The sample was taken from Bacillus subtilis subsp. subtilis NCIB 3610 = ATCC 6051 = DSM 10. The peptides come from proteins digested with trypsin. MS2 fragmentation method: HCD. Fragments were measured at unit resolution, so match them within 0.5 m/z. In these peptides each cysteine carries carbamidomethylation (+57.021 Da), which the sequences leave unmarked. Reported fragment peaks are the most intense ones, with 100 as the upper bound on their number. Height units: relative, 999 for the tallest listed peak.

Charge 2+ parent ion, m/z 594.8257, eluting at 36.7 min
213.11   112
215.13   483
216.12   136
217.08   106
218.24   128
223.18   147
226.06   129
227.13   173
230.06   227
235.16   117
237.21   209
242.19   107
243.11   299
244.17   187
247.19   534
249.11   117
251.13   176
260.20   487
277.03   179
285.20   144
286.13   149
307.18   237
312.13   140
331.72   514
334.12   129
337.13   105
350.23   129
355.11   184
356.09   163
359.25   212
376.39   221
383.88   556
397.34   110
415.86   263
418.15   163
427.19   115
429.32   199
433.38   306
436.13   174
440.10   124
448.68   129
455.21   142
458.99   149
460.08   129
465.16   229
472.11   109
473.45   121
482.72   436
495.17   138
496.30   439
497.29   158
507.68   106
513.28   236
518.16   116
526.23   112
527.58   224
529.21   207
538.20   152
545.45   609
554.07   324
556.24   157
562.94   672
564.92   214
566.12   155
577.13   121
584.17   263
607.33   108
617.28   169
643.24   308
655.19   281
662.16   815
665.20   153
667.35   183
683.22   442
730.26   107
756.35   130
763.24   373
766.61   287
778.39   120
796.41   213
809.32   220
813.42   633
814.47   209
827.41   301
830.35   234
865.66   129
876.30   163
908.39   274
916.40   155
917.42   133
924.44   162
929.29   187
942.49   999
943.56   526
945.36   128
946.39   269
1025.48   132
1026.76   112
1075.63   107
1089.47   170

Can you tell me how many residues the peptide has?
The peptide is 10 residues long.

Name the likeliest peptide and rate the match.
- VM[Oxidation]EGLFHVIK - 0.99

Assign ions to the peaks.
{"260.20": "y2", "359.25": "y3", "496.30": "y4", "643.24": "y5", "756.35": "y6", "813.42": "y7", "942.49": "y8", "1089.47": "y9", "545.45": "y9++", "247.19": "b2", "433.38": "b4", "830.35": "b7", "929.29": "b8", "242.19": "y2-H2O", "497.29": "y4 M+1", "814.47": "y7 M+1", "943.56": "y8 M+1"}

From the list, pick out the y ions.
y2, y3, y4, y5, y6, y7, y8 and y9.

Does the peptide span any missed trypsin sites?
Zero.

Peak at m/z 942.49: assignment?
The m/z 942.49 peak is y8, meaning the last 8 residues (EGLFHVIK), charge 1+.